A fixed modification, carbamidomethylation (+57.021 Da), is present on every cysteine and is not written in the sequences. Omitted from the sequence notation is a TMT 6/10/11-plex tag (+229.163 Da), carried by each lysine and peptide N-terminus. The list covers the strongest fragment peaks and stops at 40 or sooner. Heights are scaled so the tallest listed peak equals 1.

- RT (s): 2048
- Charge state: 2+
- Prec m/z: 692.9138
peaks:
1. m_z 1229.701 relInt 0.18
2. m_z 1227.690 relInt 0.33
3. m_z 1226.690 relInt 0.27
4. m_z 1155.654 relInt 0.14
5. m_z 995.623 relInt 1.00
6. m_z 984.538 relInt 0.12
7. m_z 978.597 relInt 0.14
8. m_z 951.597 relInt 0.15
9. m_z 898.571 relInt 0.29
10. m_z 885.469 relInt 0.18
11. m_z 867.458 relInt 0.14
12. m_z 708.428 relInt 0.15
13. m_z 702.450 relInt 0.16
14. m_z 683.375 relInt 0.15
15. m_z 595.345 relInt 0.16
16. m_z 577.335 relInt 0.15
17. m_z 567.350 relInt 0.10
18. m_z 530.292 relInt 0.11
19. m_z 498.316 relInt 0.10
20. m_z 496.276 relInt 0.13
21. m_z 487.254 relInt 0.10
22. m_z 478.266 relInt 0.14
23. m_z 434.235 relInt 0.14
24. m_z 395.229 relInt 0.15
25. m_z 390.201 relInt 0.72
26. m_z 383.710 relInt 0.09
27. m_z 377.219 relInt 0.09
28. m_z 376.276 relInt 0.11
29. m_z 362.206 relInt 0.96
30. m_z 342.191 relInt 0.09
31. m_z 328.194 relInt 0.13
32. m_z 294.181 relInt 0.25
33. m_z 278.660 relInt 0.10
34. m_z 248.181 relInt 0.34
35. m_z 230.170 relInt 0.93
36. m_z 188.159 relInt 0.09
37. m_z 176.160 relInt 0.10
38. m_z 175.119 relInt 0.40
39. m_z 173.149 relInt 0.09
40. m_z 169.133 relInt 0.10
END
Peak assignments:
| m/z | ion |
|---|---|
| 175.12 | y1 |
| 702.45 | y6 |
| 898.57 | y8 |
| 995.62 | y9 |
| 498.32 | y9^2+ |
| 390.20 | b1 |
| 487.25 | b2 |
| 683.38 | b4 |
| 885.47 | b6 |
| 984.54 | b7 |
| 978.60 | y9-NH3 |
| 867.46 | b6-H2O |
| 362.21 | a1 |
| 294.18 | int PPV |
| 395.23 | int PPVT |
| 496.28 | int PPVTT |
| 595.35 | int PPVTTV |
| 230.17 | intact tag |
Putative peptide: CPPVTTVLIR
Confidence in the match: 0.99
Next best: none found
PTMs: only the fixed ones; Formula: C59[13C]4H110N15[15N]O16S; Monoisotopic mass: 1383.8111 Da; Mass error: +1.4 ppm; Backbone bonds with an ion: 6 of 9; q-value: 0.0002; Protein match: Amyloid-beta A4 precursor protein-binding family A member 1 (Apba1, O35430); Protein positions: 744-753; Organism: Rattus norvegicus; Neutral mass: 1383.813 Da; Order not fixed by the main ion series: P3-V4

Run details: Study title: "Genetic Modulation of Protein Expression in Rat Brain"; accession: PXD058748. Taxon: Rattus norvegicus. Experimental condition: material: whole brain. Proteolytic enzyme: trypsin. The spectra come from Orbitrap Fusion, and fragmentation was by HCD.